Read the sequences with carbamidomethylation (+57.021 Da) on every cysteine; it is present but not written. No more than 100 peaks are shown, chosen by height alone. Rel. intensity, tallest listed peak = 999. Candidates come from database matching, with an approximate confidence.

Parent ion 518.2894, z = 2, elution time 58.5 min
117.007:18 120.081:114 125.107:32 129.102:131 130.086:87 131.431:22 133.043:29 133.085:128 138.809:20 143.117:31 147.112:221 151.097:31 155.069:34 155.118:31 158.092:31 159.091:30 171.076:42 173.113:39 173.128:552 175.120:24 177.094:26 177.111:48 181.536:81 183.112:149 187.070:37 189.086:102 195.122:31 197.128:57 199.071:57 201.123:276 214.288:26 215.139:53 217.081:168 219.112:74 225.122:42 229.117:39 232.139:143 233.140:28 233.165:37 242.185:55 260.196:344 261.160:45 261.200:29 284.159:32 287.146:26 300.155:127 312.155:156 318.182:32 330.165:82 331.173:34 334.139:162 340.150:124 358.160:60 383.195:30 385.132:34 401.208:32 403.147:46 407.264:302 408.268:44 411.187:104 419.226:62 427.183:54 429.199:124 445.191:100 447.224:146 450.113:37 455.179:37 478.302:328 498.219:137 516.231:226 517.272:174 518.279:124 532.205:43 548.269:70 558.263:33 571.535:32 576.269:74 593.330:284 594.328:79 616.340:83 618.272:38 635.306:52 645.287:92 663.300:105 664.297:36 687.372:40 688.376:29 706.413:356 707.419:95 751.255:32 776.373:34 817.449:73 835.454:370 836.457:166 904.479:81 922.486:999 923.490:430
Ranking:
1. ISELDAFLK (confidence 0.99)
Modifications: none
Chemical formula: C48H78N10O15
Mass error: -0.5 ppm
Share of listed intensity explained: 70%
Backbone bonds with an ion: 8 of 8
From protein: Proteasome activator complex subunit 1 (Psme1, P97371)
Location: 37-45
Measured neutral mass: 1034.564 Da
Residues whose order the peaks leave open: none
Ions assigned: y8 (922.486), a2 (173.128), y8 isotope (923.490), y7 (835.454), y6 (706.413), y2 (260.196), y4 (478.302), y3 (407.264), y5 (593.330), b2 (201.123), y1 (147.112), internal SE (217.081), y7 isotope (836.457), internal DAF (334.139), b3-H2O (312.155), b2-H2O (183.112), internal LDAF (447.224), y1-H2O (129.102), internal LDA (300.155), internal ELDA (429.199), internal ELD-H2O (340.150), F immonium (120.081), internal SE-CO (189.086), internal SELD (445.191), y6 isotope (707.419), y1-NH3 (130.086), b3 (330.165), y8-H2O (904.479), y5 isotope (594.328), internal AF (219.112), y7-H2O (817.449), internal ELD (358.160), internal SE-H2O (199.071), y2-H2O (242.185), internal FL (261.160), y3 isotope (408.268), internal LD (229.117), internal FL-CO (233.165), internal DA (187.070), b7 (776.373), y2 isotope (261.200)
Likely also present: CECFPGLAVGLDGR (3+, m/z 517.57): y1 (175.120), y2 (232.139), b3 (450.113), y5 (517.272), y6 (616.340), y7 (687.372), b6 (751.255)

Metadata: The sample was taken from Mus musculus. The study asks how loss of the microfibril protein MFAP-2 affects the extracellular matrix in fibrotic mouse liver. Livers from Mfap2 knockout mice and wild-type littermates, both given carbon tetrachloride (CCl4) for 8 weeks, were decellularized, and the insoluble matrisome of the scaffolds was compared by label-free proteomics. Sample conditions: material: liver extracellular matrix scaffold; genotype: wild type (Mfap2+/+ littermate); treatment: carbon tetrachloride (CCl4) injection; time: 8 weeks of CCl4; extract: decellularized insoluble matrix, in-solution digest. Proteolytic enzyme: trypsin. The spectra come from LTQ Orbitrap Elite, and fragmentation was by HCD.